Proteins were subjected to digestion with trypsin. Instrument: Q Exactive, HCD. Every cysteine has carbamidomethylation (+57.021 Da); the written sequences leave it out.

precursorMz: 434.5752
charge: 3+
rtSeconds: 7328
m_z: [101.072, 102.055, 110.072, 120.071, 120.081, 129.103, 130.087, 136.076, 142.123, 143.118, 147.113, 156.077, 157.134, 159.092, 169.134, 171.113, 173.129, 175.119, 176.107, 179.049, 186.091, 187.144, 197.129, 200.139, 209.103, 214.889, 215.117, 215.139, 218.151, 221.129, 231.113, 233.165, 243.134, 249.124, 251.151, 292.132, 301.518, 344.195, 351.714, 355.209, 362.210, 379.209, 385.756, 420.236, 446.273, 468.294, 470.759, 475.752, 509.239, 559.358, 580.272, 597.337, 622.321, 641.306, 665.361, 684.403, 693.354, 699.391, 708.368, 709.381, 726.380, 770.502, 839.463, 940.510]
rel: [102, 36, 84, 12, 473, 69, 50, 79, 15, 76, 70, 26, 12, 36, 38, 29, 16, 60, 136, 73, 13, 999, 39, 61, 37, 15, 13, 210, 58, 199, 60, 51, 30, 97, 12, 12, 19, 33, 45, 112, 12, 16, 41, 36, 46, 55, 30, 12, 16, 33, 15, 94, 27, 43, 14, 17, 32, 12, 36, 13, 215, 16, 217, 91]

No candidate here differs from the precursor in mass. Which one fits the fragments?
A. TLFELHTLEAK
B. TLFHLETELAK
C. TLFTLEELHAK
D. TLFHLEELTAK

C, that is, TLFTLEELHAK. Number of matched b and y ions: 6 for A, 6 for B, 12 for C and 6 for D.

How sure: 99%
What each peak is: 102.055 = immonium E, 110.072 = immonium H, 120.081 = immonium F, 129.103 = y1-H2O, 130.087 = y1-NH3, 147.113 = y1, 187.144 = a2, 197.129 = b2-H2O, 200.139 = y2-H2O, 209.103 = internal-HA, 215.139 = b2, 218.151 = y2, 221.129 = internal-FT-CO, 231.113 = internal-FT-H2O, 243.134 = internal-LE, 249.124 = internal-FT, 251.151 = internal-LH, 344.195 = b3-H2O, 355.209 = y3, 362.210 = b3, 420.236 = y7 2+, 468.294 = y4, 470.759 = y8 2+, 509.239 = internal-EELH, 597.337 = y5, 708.368 = y6-H2O, 726.380 = y6, 839.463 = y7, 940.510 = y8